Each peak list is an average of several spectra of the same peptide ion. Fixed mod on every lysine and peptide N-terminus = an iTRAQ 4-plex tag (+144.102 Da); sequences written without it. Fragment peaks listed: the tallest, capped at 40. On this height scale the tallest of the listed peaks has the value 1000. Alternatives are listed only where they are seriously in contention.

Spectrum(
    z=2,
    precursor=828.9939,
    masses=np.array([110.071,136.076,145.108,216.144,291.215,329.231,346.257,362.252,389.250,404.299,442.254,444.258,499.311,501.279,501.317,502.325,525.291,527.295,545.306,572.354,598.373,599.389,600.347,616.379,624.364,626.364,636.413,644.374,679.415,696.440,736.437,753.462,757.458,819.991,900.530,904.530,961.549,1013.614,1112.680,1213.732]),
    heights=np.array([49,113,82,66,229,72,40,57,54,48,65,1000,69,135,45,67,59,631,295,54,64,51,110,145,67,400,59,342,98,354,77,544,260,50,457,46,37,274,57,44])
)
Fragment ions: 145.11 is cleaved tag, 216.14 is b1, 329.23 is b2, 389.25 is y3, 442.25 is y8-NH3 2+, 444.26 is b3, 527.30 is b4-H2O, 545.31 is b4, 599.39 is y5, 616.38 is a5, 626.36 is b5-H2O, 644.37 is b5, 679.42 is y6-NH3, 696.44 is y6, 736.44 is y7-NH3, 753.46 is y7, 757.46 is b6, 819.99 is precursor-H2O 2+, 900.53 is y8, 904.53 is b7, 961.55 is b8, 1013.61 is y9, 1112.68 is y10, 1213.73 is y11
Match: ALDTVLFGPPLLTR
Confidence: 0.99
Mods: only the fixed ones
Chemical formula: C75[13C]3H129N18[15N]O20
Backbone bonds with an ion: 10 of 13

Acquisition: The origin of the sample is Plasmodium falciparum. Fragmentation = HCD.